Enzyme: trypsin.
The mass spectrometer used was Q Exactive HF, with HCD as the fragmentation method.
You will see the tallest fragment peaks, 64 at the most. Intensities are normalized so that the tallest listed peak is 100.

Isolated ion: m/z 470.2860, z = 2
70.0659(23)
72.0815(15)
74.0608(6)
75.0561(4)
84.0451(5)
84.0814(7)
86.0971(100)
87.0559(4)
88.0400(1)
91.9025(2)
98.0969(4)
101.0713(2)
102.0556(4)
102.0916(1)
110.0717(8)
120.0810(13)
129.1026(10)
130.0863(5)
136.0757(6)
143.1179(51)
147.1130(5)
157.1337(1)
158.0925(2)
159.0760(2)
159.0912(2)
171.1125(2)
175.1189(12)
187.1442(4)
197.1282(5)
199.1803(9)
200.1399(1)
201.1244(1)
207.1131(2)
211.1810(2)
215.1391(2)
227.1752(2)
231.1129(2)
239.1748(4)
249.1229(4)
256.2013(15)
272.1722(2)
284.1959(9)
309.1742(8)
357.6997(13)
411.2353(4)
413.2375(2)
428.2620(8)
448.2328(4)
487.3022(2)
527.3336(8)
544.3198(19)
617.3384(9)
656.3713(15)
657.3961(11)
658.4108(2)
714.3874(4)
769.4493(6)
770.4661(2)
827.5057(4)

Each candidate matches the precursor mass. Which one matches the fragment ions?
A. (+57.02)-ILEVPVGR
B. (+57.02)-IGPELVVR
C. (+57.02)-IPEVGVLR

Candidate A.

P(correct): 90%
Ions assigned: 86.10 (immonium L/I); 143.12 (a1); 70.07 (immonium P); 656.37 (y6); 72.08 (immonium V); 256.20 (a2); 175.12 (y1); 284.20 (b2); 428.26 (y4); 527.33 (y5); 769.45 (y7); 84.05 (immonium E-H2O); 197.13 (int(VP)); 411.24 (y4-NH3); 102.06 (immonium E); 413.24 (b3); 171.11 (b1); 158.09 (y1-NH3)